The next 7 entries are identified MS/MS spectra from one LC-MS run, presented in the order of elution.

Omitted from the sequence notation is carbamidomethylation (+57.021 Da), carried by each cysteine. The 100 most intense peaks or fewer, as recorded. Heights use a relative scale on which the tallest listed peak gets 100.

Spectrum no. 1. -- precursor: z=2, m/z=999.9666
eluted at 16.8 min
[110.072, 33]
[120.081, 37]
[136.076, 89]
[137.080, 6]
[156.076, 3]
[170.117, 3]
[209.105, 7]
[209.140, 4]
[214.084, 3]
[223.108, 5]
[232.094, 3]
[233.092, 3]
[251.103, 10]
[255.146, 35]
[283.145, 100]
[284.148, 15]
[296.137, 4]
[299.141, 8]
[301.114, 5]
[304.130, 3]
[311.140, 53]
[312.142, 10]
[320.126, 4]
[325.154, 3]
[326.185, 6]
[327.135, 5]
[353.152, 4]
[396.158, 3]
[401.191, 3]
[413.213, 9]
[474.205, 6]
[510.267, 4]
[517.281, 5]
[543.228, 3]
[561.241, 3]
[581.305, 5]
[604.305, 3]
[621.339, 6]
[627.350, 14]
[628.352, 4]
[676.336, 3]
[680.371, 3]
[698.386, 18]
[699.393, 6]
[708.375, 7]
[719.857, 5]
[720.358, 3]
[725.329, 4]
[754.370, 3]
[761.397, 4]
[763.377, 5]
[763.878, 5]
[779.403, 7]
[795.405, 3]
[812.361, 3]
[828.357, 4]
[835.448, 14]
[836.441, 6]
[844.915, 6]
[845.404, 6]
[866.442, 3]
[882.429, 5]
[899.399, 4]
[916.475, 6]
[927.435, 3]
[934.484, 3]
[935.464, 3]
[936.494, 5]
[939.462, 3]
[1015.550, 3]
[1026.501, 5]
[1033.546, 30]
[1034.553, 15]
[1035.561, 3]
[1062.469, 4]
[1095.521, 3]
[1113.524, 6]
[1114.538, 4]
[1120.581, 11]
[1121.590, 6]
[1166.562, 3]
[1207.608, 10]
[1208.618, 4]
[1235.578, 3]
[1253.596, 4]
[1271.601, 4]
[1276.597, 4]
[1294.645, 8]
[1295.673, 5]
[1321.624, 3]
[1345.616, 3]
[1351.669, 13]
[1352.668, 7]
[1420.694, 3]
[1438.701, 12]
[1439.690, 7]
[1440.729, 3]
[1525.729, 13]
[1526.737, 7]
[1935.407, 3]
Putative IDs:
* FYYSSGSSSPTHAK(+86.04)SAHV (confidence 90%)
Elemental formula: C89H127N23O30
Intensity explained: 80%
Protein match: Claudin-11 (Cldn11, Q60771)
Protein's organism: Mus musculus
Measured neutral mass: 1997.919 Da
Order not fixed by the main ion series: F1-Y2, H17-V18
Peak assignments: 255.146: y(2)+ +HV | 326.185: y(3)+ +A | 413.213: y(4)+ +S | 627.350: y(5)+ +K(+86.04) | 698.386: y(6)+ +A | 835.448: y(7)+ +H | 936.494: y(8)+ +T | 1033.546: y(9)+ +P | 517.281: y(9)++ | 1120.581: y(10)+ +S | 1207.608: y(11)+ +S | 604.305: y(11)++ | 1294.645: y(12)+ +S | 1351.669: y(13)+ +G | 676.336: y(13)++ | 1438.701: y(14)+ +S | 719.857: y(14)++ | 1525.729: y(15)+ +S | 763.377: y(15)++ | 311.140: b(2)+ +FY | 474.205: b(3)+ +Y | 561.241: b(4)+ +S | 680.371: y(6)-H2O+ | 1420.694: y(14)-H2O+ | 754.370: y(15)-H2O++ | 543.228: b(4)-H2O+ | 283.145: a(2)+ | 209.105: int(HA) | 214.084: int(SSG-H2O) | 223.108: int(YS-CO) | 232.094: int(SSG) | 233.092: int(YS-H2O) | 251.103: int(YS) | 296.137: int(SAH) | 299.141: int(YY-CO) | 327.135: int(YY) | 510.267: int(HAK(+86.04)S) | 621.339: int(PTHAK(+86.04)) | 708.375: int(PTHAK(+86.04)S) | 110.072: immonium H | 120.081: immonium F | 136.076: immonium Y | 137.080: immonium Y 13C | 284.148: a(2)+ 13C | 312.142: b(2)+ 13C | 628.352: y(5)+ 13C | 699.393: y(6)+ 13C | 720.358: y(14)++ 13C | 763.878: y(15)++ 13C | 1034.553: y(9)+ 13C | 1035.561: y(9)+ 13C2 | 1121.590: y(10)+ 13C | 1208.618: y(11)+ 13C | 1352.668: y(13)+ 13C | 1526.737: y(15)+ 13C

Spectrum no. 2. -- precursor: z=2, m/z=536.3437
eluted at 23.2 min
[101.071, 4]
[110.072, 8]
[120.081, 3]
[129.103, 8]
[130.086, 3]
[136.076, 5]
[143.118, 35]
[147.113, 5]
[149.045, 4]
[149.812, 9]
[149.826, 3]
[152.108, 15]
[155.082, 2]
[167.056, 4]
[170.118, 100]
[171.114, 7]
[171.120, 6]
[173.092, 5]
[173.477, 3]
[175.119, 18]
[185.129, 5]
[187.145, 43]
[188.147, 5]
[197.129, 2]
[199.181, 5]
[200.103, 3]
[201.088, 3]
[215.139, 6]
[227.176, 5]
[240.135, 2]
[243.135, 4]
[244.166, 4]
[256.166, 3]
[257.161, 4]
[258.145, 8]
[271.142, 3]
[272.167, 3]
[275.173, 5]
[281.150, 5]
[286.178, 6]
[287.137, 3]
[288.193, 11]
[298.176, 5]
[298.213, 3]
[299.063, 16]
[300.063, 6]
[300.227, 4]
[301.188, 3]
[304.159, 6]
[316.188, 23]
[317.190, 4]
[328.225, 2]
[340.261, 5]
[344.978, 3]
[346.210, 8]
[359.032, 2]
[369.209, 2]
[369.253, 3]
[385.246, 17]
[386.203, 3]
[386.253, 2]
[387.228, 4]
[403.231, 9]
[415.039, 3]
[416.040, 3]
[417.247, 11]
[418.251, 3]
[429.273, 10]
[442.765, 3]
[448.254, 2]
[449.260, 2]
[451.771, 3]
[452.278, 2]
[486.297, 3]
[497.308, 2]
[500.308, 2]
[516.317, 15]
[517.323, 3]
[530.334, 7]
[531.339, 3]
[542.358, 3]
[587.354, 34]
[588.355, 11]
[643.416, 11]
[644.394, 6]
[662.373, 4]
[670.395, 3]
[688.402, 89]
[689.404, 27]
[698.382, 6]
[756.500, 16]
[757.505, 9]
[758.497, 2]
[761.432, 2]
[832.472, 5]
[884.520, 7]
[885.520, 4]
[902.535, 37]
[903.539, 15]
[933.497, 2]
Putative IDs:
* TK(+86.04)LLIAAQK (confidence 90%)
Elemental formula: C49H90N12O14
Intensity explained: 18%
Measured neutral mass: 1070.673 Da
Order not fixed by the main ion series: T1-K2
Peak assignments: 147.113: y(1)+ +K | 275.173: y(2)+ +Q | 346.210: y(3)+ +A | 417.247: y(4)+ +A | 530.334: y(5)+ +I | 643.416: y(6)+ +L | 756.500: y(7)+ +L | 316.188: b(2)+ +TK(+86.04) | 429.273: b(3)+ +L | 542.358: b(4)+ +L | 328.225: b(5)++ +I | 129.103: y(1)-H2O+ | 130.086: y(1)-NH3+ | 257.161: y(2)-H2O+ | 258.145: y(2)-NH3+ | 298.176: b(2)-H2O+ | 288.193: a(2)+ | 101.071: immonium Q | 317.190: b(2)+ 13C | 418.251: y(4)+ 13C | 531.339: y(5)+ 13C | 757.505: y(7)+ 13C

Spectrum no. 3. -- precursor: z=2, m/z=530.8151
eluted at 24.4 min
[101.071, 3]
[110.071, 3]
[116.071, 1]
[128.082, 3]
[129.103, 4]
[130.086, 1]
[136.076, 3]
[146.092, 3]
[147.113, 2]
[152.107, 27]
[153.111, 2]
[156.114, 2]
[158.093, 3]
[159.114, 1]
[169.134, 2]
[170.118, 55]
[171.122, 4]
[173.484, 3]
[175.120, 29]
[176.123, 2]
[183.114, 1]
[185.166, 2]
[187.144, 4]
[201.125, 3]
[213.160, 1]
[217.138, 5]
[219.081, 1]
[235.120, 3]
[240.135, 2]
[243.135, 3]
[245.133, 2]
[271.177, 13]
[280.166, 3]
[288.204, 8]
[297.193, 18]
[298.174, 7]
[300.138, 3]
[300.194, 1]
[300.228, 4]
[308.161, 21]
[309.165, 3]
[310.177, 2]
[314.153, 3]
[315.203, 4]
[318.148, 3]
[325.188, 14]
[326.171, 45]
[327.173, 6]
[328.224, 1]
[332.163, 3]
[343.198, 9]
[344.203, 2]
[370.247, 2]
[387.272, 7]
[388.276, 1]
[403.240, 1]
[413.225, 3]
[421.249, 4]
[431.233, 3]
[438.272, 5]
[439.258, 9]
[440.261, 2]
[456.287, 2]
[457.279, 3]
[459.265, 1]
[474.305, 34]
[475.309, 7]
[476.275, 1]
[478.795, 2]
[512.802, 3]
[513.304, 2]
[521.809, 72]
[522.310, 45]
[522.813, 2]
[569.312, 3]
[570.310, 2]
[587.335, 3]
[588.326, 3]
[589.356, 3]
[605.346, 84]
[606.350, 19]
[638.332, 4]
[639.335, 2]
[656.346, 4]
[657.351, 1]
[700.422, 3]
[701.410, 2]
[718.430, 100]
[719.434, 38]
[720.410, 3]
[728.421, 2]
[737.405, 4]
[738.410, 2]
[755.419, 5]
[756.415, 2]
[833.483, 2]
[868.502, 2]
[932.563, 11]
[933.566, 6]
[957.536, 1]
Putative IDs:
* QK(+86.04)IMSVIR (confidence 90%)
Elemental formula: C46H85N13O13S
Intensity explained: 74%
Protein match: Sarcoplasmic/endoplasmic reticulum calcium ATPase 2 (Atp2a2, O55143)
Protein's organism: Mus musculus
Measured neutral mass: 1059.616 Da
Order not fixed by the main ion series: none
Peak assignments: 175.120: y(1)+ +R | 288.204: y(2)+ +I | 387.272: y(3)+ +V | 474.305: y(4)+ +S | 605.346: y(5)+ +M | 718.430: y(6)+ +I | 932.563: y(7)+ +K(+86.04) | 343.198: b(2)+ +QK(+86.04) | 456.287: b(3)+ +I | 158.093: y(1)-NH3+ | 271.177: y(2)-NH3+ | 370.247: y(3)-NH3+ | 457.279: y(4)-NH3+ | 587.335: y(5)-H2O+ | 700.422: y(6)-H2O+ | 701.410: y(6)-NH3+ | 325.188: b(2)-H2O+ | 326.171: b(2)-NH3+ | 438.272: b(3)-H2O+ | 439.258: b(3)-NH3+ | 569.312: b(4)-H2O+ | 656.346: b(5)-H2O+ | 755.419: b(6)-H2O+ | 868.502: b(7)-H2O+ | 101.071: a(1)+ | 315.203: a(2)+ | 521.809: parent-H2O++ | 185.166: int(VI-CO) | 213.160: int(VI) | 217.138: int(IM-CO) | 219.081: int(MS) | 245.133: int(IM) | 300.138: int(MSV-H2O) | 300.194: int(SVI) | 300.228: int(K(+86.04)I-CO) | 314.153: int(IMS-H2O) | 318.148: int(MSV) | 328.224: int(K(+86.04)I) | 332.163: int(IMS) | 431.233: int(IMSV) | 459.265: int(K(+86.04)IM) | 176.123: y(1)+ 13C | 327.173: b(2)-NH3+ 13C | 344.203: b(2)+ 13C | 388.276: y(3)+ 13C | 440.261: b(3)-NH3+ 13C | 475.309: y(4)+ 13C | 522.310: parent-H2O++ 13C | 522.813: parent-H2O++ 13C2 | 570.310: b(4)-H2O+ 13C | 606.350: y(5)+ 13C | 657.351: b(5)-H2O+ 13C | 719.434: y(6)+ 13C | 933.566: y(7)+ 13C

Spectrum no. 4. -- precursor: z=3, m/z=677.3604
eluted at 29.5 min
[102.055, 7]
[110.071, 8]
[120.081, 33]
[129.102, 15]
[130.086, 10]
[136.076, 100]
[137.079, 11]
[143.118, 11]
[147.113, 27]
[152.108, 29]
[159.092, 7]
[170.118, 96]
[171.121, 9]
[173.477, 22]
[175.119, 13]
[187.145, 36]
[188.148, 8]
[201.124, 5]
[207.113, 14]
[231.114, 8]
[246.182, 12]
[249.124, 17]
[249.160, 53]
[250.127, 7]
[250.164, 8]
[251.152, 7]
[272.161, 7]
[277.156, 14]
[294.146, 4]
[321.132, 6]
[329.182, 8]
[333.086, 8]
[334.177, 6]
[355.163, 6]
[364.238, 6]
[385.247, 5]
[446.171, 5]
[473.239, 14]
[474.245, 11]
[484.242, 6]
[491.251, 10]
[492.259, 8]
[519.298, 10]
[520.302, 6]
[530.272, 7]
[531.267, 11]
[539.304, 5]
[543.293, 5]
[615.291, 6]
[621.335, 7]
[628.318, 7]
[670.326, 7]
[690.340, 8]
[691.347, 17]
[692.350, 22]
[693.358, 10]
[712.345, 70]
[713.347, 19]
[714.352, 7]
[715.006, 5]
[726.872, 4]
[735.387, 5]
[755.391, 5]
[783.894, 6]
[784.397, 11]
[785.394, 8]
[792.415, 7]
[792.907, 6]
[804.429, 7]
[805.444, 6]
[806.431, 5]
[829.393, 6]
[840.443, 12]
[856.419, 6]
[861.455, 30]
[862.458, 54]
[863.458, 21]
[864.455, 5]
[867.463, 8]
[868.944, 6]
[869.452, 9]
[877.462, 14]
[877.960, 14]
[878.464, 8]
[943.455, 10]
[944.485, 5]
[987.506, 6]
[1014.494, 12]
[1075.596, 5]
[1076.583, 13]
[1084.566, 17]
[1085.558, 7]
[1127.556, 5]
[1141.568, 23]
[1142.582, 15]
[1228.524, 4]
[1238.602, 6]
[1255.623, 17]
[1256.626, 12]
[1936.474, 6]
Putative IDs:
* YLGLNK(+86.04)NGPFKPNYYR (confidence 90%)
Elemental formula: C96H140N24O25
Intensity explained: 39%
Measured neutral mass: 2029.059 Da
Order not fixed by the main ion series: Y1-L2, N13-Y15
Peak assignments: 175.119: y(1)+ +R | 615.291: y(4)+ +NYY | 712.345: y(5)+ +P | 840.443: y(6)+ +K | 987.506: y(7)+ +F | 1084.566: y(8)+ +P | 1141.568: y(9)+ +G | 1255.623: y(10)+ +N | 628.318: y(10)++ | 735.387: y(11)++ +K(+86.04) | 792.415: y(12)++ +N | 877.462: y(14)++ +GL | 277.156: b(2)+ +YL | 334.177: b(3)+ +G | 1238.602: y(10)-NH3+ | 726.872: y(11)-NH3++ | 783.894: y(12)-NH3++ | 868.944: y(14)-NH3++ | 543.293: b(5)-H2O+ | 249.160: a(2)+ | 120.081: immonium F | 136.076: immonium Y | 137.079: immonium Y 13C | 250.164: a(2)+ 13C | 713.347: y(5)+ 13C | 714.352: y(5)+ 13C2 | 784.397: y(12)-NH3++ 13C | 869.452: y(14)-NH3++ 13C | 877.960: y(14)++ 13C | 878.464: y(14)++ 13C2 | 1256.626: y(10)+ 13C

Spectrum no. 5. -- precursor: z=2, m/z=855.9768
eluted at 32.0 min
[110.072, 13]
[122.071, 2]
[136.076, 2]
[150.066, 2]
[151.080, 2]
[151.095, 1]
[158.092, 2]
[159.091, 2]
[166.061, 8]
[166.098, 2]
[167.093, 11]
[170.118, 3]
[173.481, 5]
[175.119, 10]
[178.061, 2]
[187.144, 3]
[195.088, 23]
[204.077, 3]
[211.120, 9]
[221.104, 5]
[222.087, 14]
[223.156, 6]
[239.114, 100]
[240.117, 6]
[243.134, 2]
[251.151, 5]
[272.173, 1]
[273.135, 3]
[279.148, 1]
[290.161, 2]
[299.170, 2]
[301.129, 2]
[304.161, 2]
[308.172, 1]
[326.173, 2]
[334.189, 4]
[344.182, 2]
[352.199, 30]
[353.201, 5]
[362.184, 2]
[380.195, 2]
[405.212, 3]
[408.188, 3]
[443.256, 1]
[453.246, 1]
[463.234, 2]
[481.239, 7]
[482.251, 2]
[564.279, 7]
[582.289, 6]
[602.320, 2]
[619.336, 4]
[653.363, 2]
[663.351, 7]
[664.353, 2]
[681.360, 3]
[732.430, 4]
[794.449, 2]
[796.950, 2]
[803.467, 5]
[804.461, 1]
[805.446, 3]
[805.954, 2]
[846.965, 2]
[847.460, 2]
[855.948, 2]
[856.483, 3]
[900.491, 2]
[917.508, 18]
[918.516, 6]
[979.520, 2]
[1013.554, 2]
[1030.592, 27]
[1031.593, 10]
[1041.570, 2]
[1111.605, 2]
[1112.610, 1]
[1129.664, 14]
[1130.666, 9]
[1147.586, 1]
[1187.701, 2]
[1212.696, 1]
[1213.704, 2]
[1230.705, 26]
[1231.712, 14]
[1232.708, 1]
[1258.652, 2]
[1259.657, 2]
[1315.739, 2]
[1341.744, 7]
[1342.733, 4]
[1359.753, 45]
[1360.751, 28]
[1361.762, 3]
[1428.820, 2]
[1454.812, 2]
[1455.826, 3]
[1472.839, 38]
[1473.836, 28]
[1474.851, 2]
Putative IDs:
* THIETVINALK(+86.04)TER (confidence 90%)
Elemental formula: C74H127N21O25
Intensity explained: 81%
Protein match: AP-2 complex subunit alpha-2 (Ap2a2, P17427)
Protein's organism: Mus musculus
Measured neutral mass: 1709.939 Da
Order not fixed by the main ion series: none
Peak assignments: 175.119: y(1)+ +R | 304.161: y(2)+ +E | 405.212: y(3)+ +T | 619.336: y(4)+ +K(+86.04) | 732.430: y(5)+ +L | 803.467: y(6)+ +A | 917.508: y(7)+ +N | 1030.592: y(8)+ +I | 1129.664: y(9)+ +V | 1230.705: y(10)+ +T | 1359.753: y(11)+ +E | 1472.839: y(12)+ +I | 805.446: y(13)++ +H | 239.114: b(2)+ +TH | 352.199: b(3)+ +I | 481.239: b(4)+ +E | 582.289: b(5)+ +T | 681.360: b(6)+ +V | 794.449: b(7)+ +I | 979.520: b(9)+ +NA | 158.092: y(1)-NH3+ | 602.320: y(4)-NH3+ | 900.491: y(7)-NH3+ | 1013.554: y(8)-NH3+ | 1212.696: y(10)-H2O+ | 1213.704: y(10)-NH3+ | 1341.744: y(11)-H2O+ | 1454.812: y(12)-H2O+ | 1455.826: y(12)-NH3+ | 796.950: y(13)-NH3++ | 221.104: b(2)-H2O+ | 334.189: b(3)-H2O+ | 463.234: b(4)-H2O+ | 564.279: b(5)-H2O+ | 663.351: b(6)-H2O+ | 211.120: a(2)+ | 453.246: a(4)+ | 653.363: a(6)+ | 846.965: parent-H2O++ | 223.156: int(HI-CO) | 243.134: int(IE) | 251.151: int(HI) | 299.170: int(INA) | 326.173: int(IET-H2O) | 344.182: int(IET) | 362.184: int(HIE-H2O) | 380.195: int(HIE) | 110.072: immonium H | 240.117: b(2)+ 13C | 353.201: b(3)+ 13C | 664.353: b(6)-H2O+ 13C | 805.954: y(13)++ 13C | 847.460: parent-H2O++ 13C | 918.516: y(7)+ 13C | 1031.593: y(8)+ 13C | 1130.666: y(9)+ 13C | 1231.712: y(10)+ 13C | 1232.708: y(10)+ 13C2 | 1360.751: y(11)+ 13C | 1361.762: y(11)+ 13C2 | 1473.836: y(12)+ 13C | 1474.851: y(12)+ 13C2

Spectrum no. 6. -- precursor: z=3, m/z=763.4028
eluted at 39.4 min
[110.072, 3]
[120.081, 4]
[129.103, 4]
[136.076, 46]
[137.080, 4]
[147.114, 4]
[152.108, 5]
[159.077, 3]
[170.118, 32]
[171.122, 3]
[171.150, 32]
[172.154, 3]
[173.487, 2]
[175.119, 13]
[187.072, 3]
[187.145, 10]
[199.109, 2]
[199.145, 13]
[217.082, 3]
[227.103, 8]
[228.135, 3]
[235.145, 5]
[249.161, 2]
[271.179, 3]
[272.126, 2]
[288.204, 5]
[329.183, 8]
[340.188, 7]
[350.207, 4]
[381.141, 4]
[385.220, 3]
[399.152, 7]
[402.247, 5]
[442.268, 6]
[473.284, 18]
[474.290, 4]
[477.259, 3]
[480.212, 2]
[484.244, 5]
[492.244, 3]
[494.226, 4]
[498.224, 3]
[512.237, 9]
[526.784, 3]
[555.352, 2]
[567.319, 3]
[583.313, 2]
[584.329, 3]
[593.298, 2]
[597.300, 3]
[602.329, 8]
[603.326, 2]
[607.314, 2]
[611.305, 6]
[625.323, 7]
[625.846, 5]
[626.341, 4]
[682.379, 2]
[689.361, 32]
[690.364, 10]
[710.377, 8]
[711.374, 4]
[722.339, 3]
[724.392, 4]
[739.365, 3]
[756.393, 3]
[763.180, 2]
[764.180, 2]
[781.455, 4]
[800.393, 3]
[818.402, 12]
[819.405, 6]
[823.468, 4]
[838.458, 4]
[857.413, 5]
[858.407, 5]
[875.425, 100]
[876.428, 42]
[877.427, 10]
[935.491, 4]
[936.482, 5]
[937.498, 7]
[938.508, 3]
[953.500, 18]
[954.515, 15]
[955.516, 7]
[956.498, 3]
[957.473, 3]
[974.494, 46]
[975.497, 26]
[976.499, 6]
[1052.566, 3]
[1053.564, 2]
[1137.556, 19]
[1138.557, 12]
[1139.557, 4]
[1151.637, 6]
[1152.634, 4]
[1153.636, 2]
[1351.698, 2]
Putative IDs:
* VVN(+0.98)GPEILNK(+86.04)YVGESEANIR (confidence 90%)
Elemental formula: C100H162N26O35
Intensity explained: 71%
Protein match: Vesicle-fusing ATPase (Nsf, P46460)
Protein's organism: Mus musculus
Measured neutral mass: 2287.187 Da
Order not fixed by the main ion series: N3-I7, L8-N9
Peak assignments: 175.119: y(1)+ +R | 288.204: y(2)+ +I | 402.247: y(3)+ +N | 473.284: y(4)+ +A | 602.329: y(5)+ +E | 689.361: y(6)+ +S | 818.402: y(7)+ +E | 875.425: y(8)+ +G | 974.494: y(9)+ +V | 1137.556: y(10)+ +Y | 1351.698: y(11)+ +K(+86.04) | 199.145: b(2)+ +VV | 710.377: b(7)+ | 937.498: b(9)+ +LN | 1151.637: b(10)+ +K(+86.04) | 271.179: y(2)-NH3+ | 385.220: y(3)-NH3+ | 800.393: y(7)-H2O+ | 857.413: y(8)-H2O+ | 957.473: y(9)-NH3+ | 567.319: b(10)-H2O++ | 171.150: a(2)+ | 682.379: a(7)+ | 159.077: int(GE-CO) | 187.072: int(GE) | 199.109: int(PE-CO) | 217.082: int(ES) | 227.103: int(PE) | 228.135: int(LN) | 272.126: int(VN(+0.98)G) | 329.183: int(NK(+86.04)) | 340.188: int(PEI) | 399.152: int(N(+0.98)GPE) | 442.268: int(LNK(+86.04)) | 492.244: int(NK(+86.04)Y) | 555.352: int(ILNK(+86.04)) | 136.076: immonium Y | 137.080: immonium Y 13C | 172.154: a(2)+ 13C | 474.290: y(4)+ 13C | 690.364: y(6)+ 13C | 819.405: y(7)+ 13C | 876.428: y(8)+ 13C | 877.427: y(8)+ 13C2 | 938.508: b(9)+ 13C | 975.497: y(9)+ 13C | 976.499: y(9)+ 13C2 | 1138.557: y(10)+ 13C | 1139.557: y(10)+ 13C2 | 1152.634: b(10)+ 13C | 1153.636: b(10)+ 13C2

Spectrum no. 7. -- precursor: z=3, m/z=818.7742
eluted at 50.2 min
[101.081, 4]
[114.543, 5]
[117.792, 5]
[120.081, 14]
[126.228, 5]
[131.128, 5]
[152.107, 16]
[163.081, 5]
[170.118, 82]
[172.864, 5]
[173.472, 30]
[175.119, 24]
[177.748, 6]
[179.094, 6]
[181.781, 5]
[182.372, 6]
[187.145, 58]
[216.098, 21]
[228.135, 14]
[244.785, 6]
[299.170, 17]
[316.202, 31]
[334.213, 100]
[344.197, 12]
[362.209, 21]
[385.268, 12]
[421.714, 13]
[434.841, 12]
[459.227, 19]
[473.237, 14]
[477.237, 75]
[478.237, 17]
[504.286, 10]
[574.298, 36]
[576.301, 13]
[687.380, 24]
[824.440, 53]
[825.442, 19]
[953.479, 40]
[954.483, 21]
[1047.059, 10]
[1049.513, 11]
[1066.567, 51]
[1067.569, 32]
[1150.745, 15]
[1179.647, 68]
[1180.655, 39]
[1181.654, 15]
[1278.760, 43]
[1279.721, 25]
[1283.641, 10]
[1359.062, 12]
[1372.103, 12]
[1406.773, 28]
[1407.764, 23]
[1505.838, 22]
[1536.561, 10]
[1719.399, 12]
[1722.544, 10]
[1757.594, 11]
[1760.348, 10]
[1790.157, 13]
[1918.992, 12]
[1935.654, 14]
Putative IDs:
* K(+86.04)FDVNTSAVQVLIEHIGNLDR (confidence 90%)
Elemental formula: C108H176N30O35
Intensity explained: 64%
Measured neutral mass: 2453.301 Da
Order not fixed by the main ion series: K1-F2, N5-A8, Q10-V11, G17-D20
Peak assignments: 175.119: y(1)+ +R | 574.298: y(5)+ | 687.380: y(6)+ +I | 344.197: y(6)++ | 824.440: y(7)+ +H | 953.479: y(8)+ +E | 1066.567: y(9)+ +I | 1179.647: y(10)+ +L | 1406.773: y(12)+ +QV | 1505.838: y(13)+ +V | 1047.059: y(19)++ | 362.209: b(2)+ +K(+86.04)F | 477.237: b(3)+ +D | 576.301: b(4)+ +V | 459.227: b(3)-H2O+ | 187.145: a(1)+ | 334.213: a(2)+ | 216.098: int(NT) | 228.135: int(VQ) | 299.170: int(AVQ) | 120.081: immonium F | 478.237: b(3)+ 13C | 825.442: y(7)+ 13C | 954.483: y(8)+ 13C | 1067.569: y(9)+ 13C | 1180.655: y(10)+ 13C | 1181.654: y(10)+ 13C2 | 1407.764: y(12)+ 13C

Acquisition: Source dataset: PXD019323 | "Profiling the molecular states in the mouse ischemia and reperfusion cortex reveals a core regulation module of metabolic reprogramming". Origin (species): Mus musculus. The proteins had been digested by trypsin. These are HCD spectra acquired on Q Exactive Plus.